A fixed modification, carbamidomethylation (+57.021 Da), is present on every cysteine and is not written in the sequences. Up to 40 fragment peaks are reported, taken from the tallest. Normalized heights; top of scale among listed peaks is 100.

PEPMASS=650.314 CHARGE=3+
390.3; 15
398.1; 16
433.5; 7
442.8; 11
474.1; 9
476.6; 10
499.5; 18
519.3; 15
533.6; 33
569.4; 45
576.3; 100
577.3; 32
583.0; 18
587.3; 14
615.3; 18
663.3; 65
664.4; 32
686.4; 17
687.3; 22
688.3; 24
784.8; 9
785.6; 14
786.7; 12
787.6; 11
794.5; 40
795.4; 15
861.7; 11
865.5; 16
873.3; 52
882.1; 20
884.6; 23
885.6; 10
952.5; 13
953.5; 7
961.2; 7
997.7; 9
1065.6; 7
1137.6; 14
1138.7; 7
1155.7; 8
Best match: DAGDDLVVVLSAMSGETNR, near certain, 99%
Calculated mass: 1947.9208 Da; Backbone bonds with an ion: 13 of 18; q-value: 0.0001; Measured neutral mass: 1947.920 Da; Stretches of unproven order: D1-A2, G3-D5, T17-R19
Identified fragments:
390.3; 15 = y3
398.1; 16 = y7^2+
433.5; 7 = y8^2+
442.8; 11 = b9^2+
474.1; 9 = b5
476.6; 10 = y9^2+
499.5; 18 = b10^2+
519.3; 15 = y4
533.6; 33 = y10^2+
569.4; 45 = b12-H2O^2+ or b6-H2O
576.3; 100 = y5
577.3; 32 = y5 M+1
583.0; 18 = y11^2+
587.3; 14 = b6
615.3; 18 = ?
663.3; 65 = y6
664.4; 32 = y6 M+1
686.4; 17 = b7
687.3; 22 = b14^2+
688.3; 24 = ?
784.8; 9 = ?
785.6; 14 = b8
786.7; 12 = ?
787.6; 11 = ?
794.5; 40 = y7
795.4; 15 = y7 M+1
861.7; 11 = ?
865.5; 16 = y8
873.3; 52 = ?
882.1; 20 = y17^2+
884.6; 23 = b9
885.6; 10 = b9 M+1
952.5; 13 = y9
953.5; 7 = y9 M+1
961.2; 7 = ?
997.7; 9 = b10
1065.6; 7 = y10
1137.6; 14 = b12-H2O
1138.7; 7 = b12-H2O M+1
1155.7; 8 = b12

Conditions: Protease for the digest: trypsin. Mass spectrometer: LTQ Orbitrap Velos. MS2 resolution: low (0.5 m/z tolerance).